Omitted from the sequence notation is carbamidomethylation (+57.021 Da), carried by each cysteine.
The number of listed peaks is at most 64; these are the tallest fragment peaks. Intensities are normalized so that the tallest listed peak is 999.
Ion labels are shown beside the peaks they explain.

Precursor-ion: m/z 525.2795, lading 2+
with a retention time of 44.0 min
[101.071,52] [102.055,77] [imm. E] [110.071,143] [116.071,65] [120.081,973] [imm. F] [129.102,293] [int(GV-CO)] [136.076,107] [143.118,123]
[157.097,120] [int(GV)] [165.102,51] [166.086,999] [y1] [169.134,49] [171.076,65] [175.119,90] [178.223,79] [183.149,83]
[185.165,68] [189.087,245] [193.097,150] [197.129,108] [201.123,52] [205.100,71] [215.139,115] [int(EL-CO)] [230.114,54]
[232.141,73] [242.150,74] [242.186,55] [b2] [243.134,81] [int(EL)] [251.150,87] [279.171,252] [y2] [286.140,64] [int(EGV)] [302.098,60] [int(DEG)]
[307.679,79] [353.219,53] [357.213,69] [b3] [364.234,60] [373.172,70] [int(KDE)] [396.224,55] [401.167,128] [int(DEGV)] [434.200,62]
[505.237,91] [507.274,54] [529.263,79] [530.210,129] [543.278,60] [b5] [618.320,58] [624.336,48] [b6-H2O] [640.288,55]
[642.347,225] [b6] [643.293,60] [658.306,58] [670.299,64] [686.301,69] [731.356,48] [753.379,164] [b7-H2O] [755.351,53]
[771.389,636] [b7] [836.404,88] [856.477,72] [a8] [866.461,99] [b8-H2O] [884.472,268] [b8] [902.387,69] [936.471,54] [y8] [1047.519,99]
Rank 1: LKDEGVELF, 0.99
PTMs: none
Chemical formula: C48H76N10O16
Error: +0.4 ppm
Cleavages seen: 7 of 8
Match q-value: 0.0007
Source protein: Collagen alpha-1(XII) chain (COL12A1, Q99715)
Location: 1323-1331
Measured neutral mass: 1048.544 Da
Peptide ends: one end was not made by the enzyme
Residues the ladder does not order: E4-G5

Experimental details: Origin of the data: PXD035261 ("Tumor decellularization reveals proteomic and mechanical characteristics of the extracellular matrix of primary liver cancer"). The sample was prepared from Homo sapiens. The digestion used trypsin. These are HCD spectra acquired on Orbitrap Fusion Lumos.